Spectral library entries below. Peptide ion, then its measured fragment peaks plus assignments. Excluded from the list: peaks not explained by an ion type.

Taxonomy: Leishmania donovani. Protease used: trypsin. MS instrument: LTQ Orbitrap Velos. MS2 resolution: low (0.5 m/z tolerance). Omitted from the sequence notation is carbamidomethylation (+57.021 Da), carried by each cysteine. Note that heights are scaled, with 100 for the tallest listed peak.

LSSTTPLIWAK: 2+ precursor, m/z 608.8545
201.1  13 [b2]
218.1  6 [y2]
270.2  10 [b3-H2O]
288.3  3 [b3]
371.3  7 [b4-H2O]
389.2  6 [b4]
404.3  26 [y3]
472.3  16 [b5-H2O]
517.3  5 [y4]
727.5  100 [y6]
828.6  19 [y7]
829.7  3 [y7 isotope]
929.5  11 [y8]
998.6  3 [y9-H2O]
1016.6  43 [y9]
1052.7  4 [b10-H2O]
1103.8  10 [y10]
Match confidence: 99%

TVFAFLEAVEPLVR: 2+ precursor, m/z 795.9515
348.2  3 [b3]
467.3  5 [y4-NH3]
484.4  100 [y4]
613.4  70 [y5]
661.5  24 [b6-H2O]
712.5  35 [y6]
861.4  11 [b8-H2O]
862.5  23 [b8-NH3]
879.4  12 [b8]
912.6  6 [y8]
960.6  27 [b9-H2O]
978.7  20 [b9]
1025.6  7 [y9]
1026.6  1 [y9 isotope]
1090.6  8 [b10-NH3]
1107.5  59 [b10]
Match confidence: 99%

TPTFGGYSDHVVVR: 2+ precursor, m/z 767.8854
272.2  18 [a3]
282.1  18 [b3-H2O]
373.3  17 [y3]
472.4  17 [y4]
516.4  28 [y9++]
609.5  82 [y5]
618.4  53 [y11++]
707.5  30 [y6-NH3]
724.5  53 [b7 or y6]
811.6  61 [y7]
926.5  36 [b9]
1031.5  43 [y9]
1088.6  100 [y10]
1235.8  41 [y11]
1336.8  22 [y12]
Match confidence: 90%

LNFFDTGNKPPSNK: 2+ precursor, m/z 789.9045
375.2  37 [b3]
505.2  16 [b4-NH3]
524.3  11 [y5-H2O]
542.3  99 [y5]
637.3  23 [b5]
670.5  47 [y6]
676.3  19 [y12++]
841.5  23 [y8]
891.3  29 [b8-H2O]
942.4  45 [y9]
1019.5  32 [b9-H2O]
1037.5  25 [b9]
1057.4  100 [y10]
1134.5  12 [b10]
1204.7  10 [y11]
Match confidence: 99%